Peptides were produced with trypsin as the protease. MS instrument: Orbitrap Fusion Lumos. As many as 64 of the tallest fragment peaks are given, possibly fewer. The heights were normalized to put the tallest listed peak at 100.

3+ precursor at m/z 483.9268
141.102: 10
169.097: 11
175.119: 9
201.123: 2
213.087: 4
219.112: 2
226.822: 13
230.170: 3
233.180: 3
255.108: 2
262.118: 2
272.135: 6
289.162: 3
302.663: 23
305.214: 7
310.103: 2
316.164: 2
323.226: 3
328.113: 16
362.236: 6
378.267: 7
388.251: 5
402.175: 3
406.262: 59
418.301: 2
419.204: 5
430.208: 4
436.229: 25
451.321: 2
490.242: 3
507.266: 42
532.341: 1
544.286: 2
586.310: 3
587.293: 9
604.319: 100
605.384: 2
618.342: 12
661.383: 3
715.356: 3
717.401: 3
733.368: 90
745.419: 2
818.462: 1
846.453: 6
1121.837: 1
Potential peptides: {"[TMTpro]-TPDDLPAFNR": "99%"}
Calculated monoisotopic mass: 1448.7584 Da
Precursor mass error: +0.1 ppm
Matched intensity: 89%
Cleavages seen: 8 of 9
Residues the ladder does not order: P2-D3
Peak labels: 175.119 y1; 289.162 y2; 436.229 y3; 507.266 y4; 604.319 y5; 302.663 y5(2+); 717.401 y6; 406.262 b1; 618.342 b3; 733.368 b4; 846.453 b5; 272.135 y2-NH3; 419.204 y3-NH3; 490.242 y4-NH3; 587.293 y5-NH3; 715.356 b4-H2O; 378.267 a1; 818.462 a5; 141.102 internal PA-CO; 169.097 internal PA; 213.087 internal PD; 219.112 internal AF; 262.118 internal FN; 316.164 internal PAF; 328.113 internal PDD; 430.208 internal PAFN; 305.214 whole tag